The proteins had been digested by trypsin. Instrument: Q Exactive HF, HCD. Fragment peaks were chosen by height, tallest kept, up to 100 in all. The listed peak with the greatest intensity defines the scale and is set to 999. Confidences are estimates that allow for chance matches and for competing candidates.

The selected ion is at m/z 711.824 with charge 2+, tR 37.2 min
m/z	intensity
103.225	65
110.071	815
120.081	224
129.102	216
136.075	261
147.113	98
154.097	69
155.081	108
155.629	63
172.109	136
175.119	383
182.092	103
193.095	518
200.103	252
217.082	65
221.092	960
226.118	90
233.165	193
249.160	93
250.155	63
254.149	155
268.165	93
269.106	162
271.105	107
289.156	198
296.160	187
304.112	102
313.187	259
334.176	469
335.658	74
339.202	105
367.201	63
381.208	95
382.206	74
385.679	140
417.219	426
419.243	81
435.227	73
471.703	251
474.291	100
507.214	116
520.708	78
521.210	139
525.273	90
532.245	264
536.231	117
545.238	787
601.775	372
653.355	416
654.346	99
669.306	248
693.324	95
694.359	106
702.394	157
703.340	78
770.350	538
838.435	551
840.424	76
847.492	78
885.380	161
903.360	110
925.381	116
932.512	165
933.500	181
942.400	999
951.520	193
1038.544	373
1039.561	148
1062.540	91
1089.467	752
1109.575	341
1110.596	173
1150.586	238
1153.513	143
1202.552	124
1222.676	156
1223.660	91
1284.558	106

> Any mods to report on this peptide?
No modification to report.

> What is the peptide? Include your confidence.
GYLFGDTHDQNR
Match confidence: 0.99

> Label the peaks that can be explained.
imm H 110.07, imm F 120.08, imm Y 136.08, y1 175.12, a2 193.10, DT internal 217.08, b2 221.09, b3 334.18, y6^2 385.68, y3 417.22, y8^2 471.70, y4 532.25, y9-H2O^2 536.23, y9^2 545.24, y10^2 601.78, y5 669.31, y6 770.35, y7 885.38, y8-NH3 925.38, y8 942.40, y9 1089.47, y10 1202.55